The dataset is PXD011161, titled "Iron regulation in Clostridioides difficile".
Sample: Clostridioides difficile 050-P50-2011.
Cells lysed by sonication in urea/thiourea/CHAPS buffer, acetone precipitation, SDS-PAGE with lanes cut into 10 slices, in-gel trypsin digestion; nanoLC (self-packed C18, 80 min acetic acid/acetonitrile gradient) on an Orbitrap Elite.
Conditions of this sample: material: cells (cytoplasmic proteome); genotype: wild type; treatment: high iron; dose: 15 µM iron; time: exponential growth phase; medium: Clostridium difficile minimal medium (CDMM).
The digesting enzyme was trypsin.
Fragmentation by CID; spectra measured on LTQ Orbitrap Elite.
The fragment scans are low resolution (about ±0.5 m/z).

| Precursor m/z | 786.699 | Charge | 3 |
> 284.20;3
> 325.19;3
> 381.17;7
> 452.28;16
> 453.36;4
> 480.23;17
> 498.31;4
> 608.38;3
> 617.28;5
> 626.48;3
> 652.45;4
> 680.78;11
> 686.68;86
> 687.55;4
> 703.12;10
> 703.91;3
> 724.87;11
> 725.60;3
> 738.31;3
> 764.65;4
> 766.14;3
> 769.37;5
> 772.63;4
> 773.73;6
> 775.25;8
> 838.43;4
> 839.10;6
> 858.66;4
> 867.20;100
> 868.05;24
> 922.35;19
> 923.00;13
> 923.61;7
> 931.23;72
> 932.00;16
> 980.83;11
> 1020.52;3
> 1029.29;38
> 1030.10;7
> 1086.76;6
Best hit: EGDPVQGDGVTAGSNNGDTTPNKK, 90%
Intensity explained: 72%; Measured neutral mass: 2357.075 Da
What each peak is:
284.20 b(3)-H2O
381.17 b(4)-H2O
480.23 b(5)-H2O
498.31 b(5)
652.45 y(13)²⁺
680.78 y(21)-H2O³⁺ or y(21)-NH3³⁺
686.68 y(21)³⁺
703.12 y(14)²⁺
724.87 y(22)³⁺
769.37 b(17)-H2O²⁺
867.20 y(18)²⁺
922.35 y(19)-H2O²⁺ or y(19)-NH3²⁺
931.23 y(19)²⁺
980.83 y(20)²⁺
1029.29 y(21)²⁺
1086.76 y(22)²⁺